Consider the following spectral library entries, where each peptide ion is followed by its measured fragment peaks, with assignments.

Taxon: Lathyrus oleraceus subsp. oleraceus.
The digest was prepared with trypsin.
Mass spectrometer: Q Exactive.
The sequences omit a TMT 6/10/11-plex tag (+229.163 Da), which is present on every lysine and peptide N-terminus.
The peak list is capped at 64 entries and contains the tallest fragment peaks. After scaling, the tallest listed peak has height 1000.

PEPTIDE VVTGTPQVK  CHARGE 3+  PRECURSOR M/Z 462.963
113.071|45
115.087|193
120.081|20
153.102|45
173.150|43
181.097|27
182.129|16
183.113|72
186.153|25
188.160|16
198.124|80 <PQ-CO internal>
200.139|22
210.124|74
226.118|284 <PQ internal>
230.170|608 <intact tag>
248.181|39
253.242|111
255.249|95
255.261|119
257.268|120
259.263|420
284.686|15
301.243|308 <a1>
328.235|16
328.254|27
329.238|645 <b1>
331.254|23
351.311|30
359.249|22 <y1-NH3>
375.272|24
376.275|871 <y1>
400.312|92 <a2>
428.307|535 <b2>
457.333|29 <y2-H2O>
474.341|15
475.344|822 <y2>
485.329|96
485.365|20
501.360|35 <a3>
503.266|26
511.344|169 <b3-H2O>
529.354|408 <b3>
542.351|47
558.381|38 <a4>
568.365|101 <b4-H2O>
585.388|144 <y3-H2O>
586.376|1000 <b4>
603.402|311 <y3>
615.403|34
616.350|19
641.417|66
643.395|161
659.428|277 <a5>
665.418|45
669.413|158 <b5-H2O>
683.430|126 <y4-NH3>
687.423|234 <b5>
694.444|26
700.455|173 <y4>
720.460|34
738.470|298
783.495|18 <y5-H2O>
919.597|17
1117.635|19
Probability correct: 0.99

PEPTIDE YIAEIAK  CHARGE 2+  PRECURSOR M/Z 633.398
110.071|50
112.087|13
115.087|14
120.081|33
136.076|43 <immonium Y>
158.092|21
173.150|52
175.119|57
176.160|27
185.129|21
186.153|61
188.160|57
201.087|13
218.150|12
229.167|22
230.170|813 <intact tag>
248.181|13
249.160|14
253.247|1000
255.256|949
257.259|755
259.265|534
273.212|21
313.244|16
314.171|44 <IAE internal>
315.259|20
343.253|20
348.191|14
349.305|31
365.239|199 <a1>
376.276|218 <y1>
392.229|12
392.250|13
393.233|406 <b1>
401.287|12
447.313|179 <y2>
447.343|11
473.329|18
477.220|12
478.323|91 <a2>
487.309|15
504.334|23
506.318|188 <b2>
549.361|11 <a3>
560.397|114 <y3>
572.359|15
575.290|11
577.355|145 <b3>
583.384|15
615.366|23
678.402|96 <a4>
689.440|76 <y4>
706.397|367 <b4>
760.477|149 <y5>
791.486|19 <a5>
819.481|122 <b5>
873.559|89 <y6>
890.522|38 <b6>
1036.623|38
1107.660|24
1108.662|105
1110.668|110
1176.807|11
1265.786|264 <precursor>
Probability correct: 0.98

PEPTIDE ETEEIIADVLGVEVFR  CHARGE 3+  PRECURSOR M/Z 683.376
110.072|21
120.081|55 <immonium F>
135.224|17
153.322|17
153.935|19
154.899|16
155.082|20
156.641|16
157.109|22 <y1-H2O>
158.093|50 <y1-NH3>
171.114|31 <LG internal>
175.119|120 <y1>
185.129|39 <IA internal>
187.108|33
188.754|21
191.162|22
201.123|31 <VE-CO internal>
217.878|26
221.057|21
229.118|27 <VE internal>
230.171|45 <intact tag>
240.134|33
251.248|24
255.145|32
255.257|51
257.113|44
262.155|31
272.172|85
279.416|22
286.140|107 <ADV internal>
300.156|27 <IAD internal>
305.161|108 <y2-NH3>
313.187|69
352.375|27
357.214|27
359.213|88 <b1>
376.277|30
385.209|40 <DVLG internal>
415.180|28
421.257|50 <y3>
460.261|61 <b2>
550.298|34 <y4>
589.304|198 <b3>
630.164|37
649.368|46 <y5>
655.183|38
659.478|36
690.352|130 <a4>
706.390|433 <y6>
717.344|42
718.346|1000 <b4>
803.439|74 <a5>
819.475|283 <y7>
831.431|599 <b5>
919.539|48
944.515|50 <b6>
981.876|43
1033.568|54 <y9>
1105.609|51
1130.576|188 <b8>
1185.746|50
1676.166|72
1694.585|79
1694.789|59
Probability correct: 0.99

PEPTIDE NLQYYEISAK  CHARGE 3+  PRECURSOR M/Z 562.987
119.049|54
136.076|886 <immonium Y>
147.044|23
173.129|14 <IS-CO internal>
173.150|25
186.153|22
188.159|11
197.128|25
201.123|13 <IS internal>
215.139|33
225.123|11
230.170|233 <intact tag>
242.150|10 <LQ internal>
247.108|10
253.248|445
255.252|359
257.261|218
259.268|123
265.118|32 <YE-CO internal>
276.087|21
293.113|70 <YE internal>
299.139|65 <YY-CO internal>
312.154|15
316.218|36 <a1>
327.133|12 <YY internal>
331.254|11
344.213|302 <b1>
375.272|11
376.275|339 <y1>
429.302|136 <a2>
447.313|287 <y2>
457.297|343 <b2>
474.324|188
516.334|22 <y3-H2O>
533.341|16
534.345|617 <y3>
557.361|151 <a3>
568.328|15 <b3-NH3>
584.351|27
585.355|1000 <b3>
647.428|165 <y4>
703.398|24
704.431|18
720.424|167 <a4>
731.393|30 <b4-NH3>
748.419|500 <b4>
758.459|33 <y5-H2O>
776.471|56 <y5>
883.488|69 <a5>
911.483|136 <b5>
1012.529|47 <a6>
1040.525|107 <b6>
Probability correct: 0.99

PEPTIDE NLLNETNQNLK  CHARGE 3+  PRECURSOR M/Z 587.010
136.076|72
173.150|71
181.061|30
186.153|48
195.077|31
198.087|37 <TN-H2O internal>
209.056|42
216.098|44 <TN internal>
226.082|137 <NE-H2O internal>
230.170|896 <intact tag>
243.109|38 <NQ internal>
244.093|49 <NE internal>
247.197|39
248.181|33
253.248|1000
255.251|788
257.262|453
259.266|303
309.120|34
313.244|53
315.259|91
316.218|55 <a1>
327.129|29
331.255|31
344.213|510 <b1>
344.257|120
351.312|30
359.249|31 <y1-NH3>
367.136|31
376.276|875 <y1>
386.260|66
412.277|32
429.302|255 <a2>
430.282|47
447.313|100
457.297|836 <b2>
458.281|192
458.344|150
473.292|49
475.371|44
489.360|340 <y2>
490.319|250
499.344|35
542.387|74 <a3>
558.408|58
570.381|552 <b3>
577.321|35
589.387|134
603.403|253 <y3>
614.370|30
656.431|64 <a4>
678.366|61
684.424|438 <b4>
685.500|144
713.449|35 <y4-H2O>
714.435|79 <y4-NH3>
731.463|51 <y4>
785.472|94 <a5>
813.467|222 <b5>
833.471|35
845.507|44 <y5>
896.500|48 <b6-H2O>
913.670|63
914.516|59 <b6>
Probability correct: 0.99

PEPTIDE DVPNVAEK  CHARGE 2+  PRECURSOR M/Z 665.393
110.072|42
136.076|14
155.082|13
173.150|41
175.119|86
184.108|15
186.153|40
188.160|15
212.103|107
230.170|438 <intact tag>
241.082|21
247.197|22
248.181|21
253.247|1000
255.251|726
257.264|417
259.093|15
259.266|340
273.212|113
311.171|71 <VPN internal>
313.244|29
330.234|32
344.194|15
345.197|744 <b1>
349.305|15
376.276|223 <y1>
382.208|26 <PNVA internal>
402.219|99
416.270|243 <a2>
443.764|14 <y6^2>
444.265|241 <b2>
465.787|16
487.309|23 <y2-H2O>
497.330|16
505.317|103 <y2>
511.252|17 <PNVAE internal>
556.293|32
573.320|19
576.355|165 <y3>
627.367|18 <a4>
655.361|103 <b4>
656.879|16 <precursor-NH3^2>
669.376|42
675.423|62 <y4>
726.436|72 <a5>
731.404|23
732.402|48
741.423|17
754.429|54 <b5>
789.466|46 <y5>
812.459|15
825.467|44 <b6>
831.473|16
886.519|316 <y6>
900.365|14
926.509|40 <a7>
927.510|154
954.511|23 <b7>
985.587|66 <y7>
1157.644|16
1172.650|55
1174.661|114
1222.804|15
1329.767|298
Probability correct: 0.99